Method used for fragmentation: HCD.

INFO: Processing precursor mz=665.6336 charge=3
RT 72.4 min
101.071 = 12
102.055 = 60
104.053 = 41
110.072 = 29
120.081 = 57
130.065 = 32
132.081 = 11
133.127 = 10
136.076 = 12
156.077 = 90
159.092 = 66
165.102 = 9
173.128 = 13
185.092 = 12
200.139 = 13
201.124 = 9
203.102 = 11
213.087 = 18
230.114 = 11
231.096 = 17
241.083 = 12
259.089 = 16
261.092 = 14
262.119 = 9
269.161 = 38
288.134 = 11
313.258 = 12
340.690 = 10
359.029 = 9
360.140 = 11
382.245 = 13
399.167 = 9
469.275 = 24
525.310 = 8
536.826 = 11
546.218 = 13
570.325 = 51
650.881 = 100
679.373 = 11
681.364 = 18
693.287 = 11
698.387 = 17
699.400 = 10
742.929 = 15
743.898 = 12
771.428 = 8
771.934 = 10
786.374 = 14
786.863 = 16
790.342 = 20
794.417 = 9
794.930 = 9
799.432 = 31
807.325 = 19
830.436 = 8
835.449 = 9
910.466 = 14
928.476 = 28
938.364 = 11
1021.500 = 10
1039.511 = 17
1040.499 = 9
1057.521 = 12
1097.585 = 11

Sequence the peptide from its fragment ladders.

Given a precursor m/z of 665.6336 and a charge of 3+, the neutral mass equals 1993.879 Da.

y ladder from the C-terminus, baseline water + proton = 19.018:
y1 156.077: +137.059 = H
y2 269.161: +113.084 = L/I
y3 382.245: +113.084 = L/I
y4 469.275: +87.030 = S
y5 570.325: +101.050 = T
y6 698.387: +128.062 = Q
y7 799.432: +101.045 = T
y8 928.476: +129.044 = E
y9 1057.521: +129.045 = E
Remaining mass between the last y ion and MH+: 937.37 = a gap of unknown composition

b series | from N-terminus | start H+ (1.007):
b2 288.134: +287.127 = perhaps M + R, or T + W (order unknown)
b4 546.218: +258.084 = a mass that would fit E + E
b5 693.287: +147.069 = F
b6 807.325: +114.038 = N
b7 938.364: +131.039 = M

Together the steps give [287.127 Da][258.084 Da]FNMEETQTSLLH, with each open stretch written as its mass. Leu and Ile weigh the same, so both are written L.

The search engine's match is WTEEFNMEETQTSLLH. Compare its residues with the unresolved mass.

Gap 287.127 -> WT (287.127)
Gap 258.084 -> EE (258.085)
Total: 1993.873 Da calculated, 1993.879 Da from the precursor.

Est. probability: 0.99
Assignments:
156.077 → y1
269.161 → y2
382.245 → y3
469.275 → y4
570.325 → y5
698.387 → y6
799.432 → y7
928.476 → y8
1057.521 → y9
288.134 → b2
546.218 → b4
693.287 → b5
807.325 → b6
938.364 → b7
681.364 → y6-NH3
340.690 → y6-H2O²⁺
910.466 → y8-H2O
1039.511 → y9-H2O
1040.499 → y9-NH3
399.167 → b3-H2O
173.128 → int(SL-CO)
201.124 → int(SL)
203.102 → int(TE-CO)
213.087 → int(TE-H2O)
230.114 → int(TQ)
231.096 → int(TE)
261.092 → int(ME)
262.119 → int(FN)
360.140 → int(TEE)
101.071 → Imm-Q
102.055 → Imm-E
104.053 → Imm-M
110.072 → Imm-H
120.081 → Imm-F
159.092 → Imm-W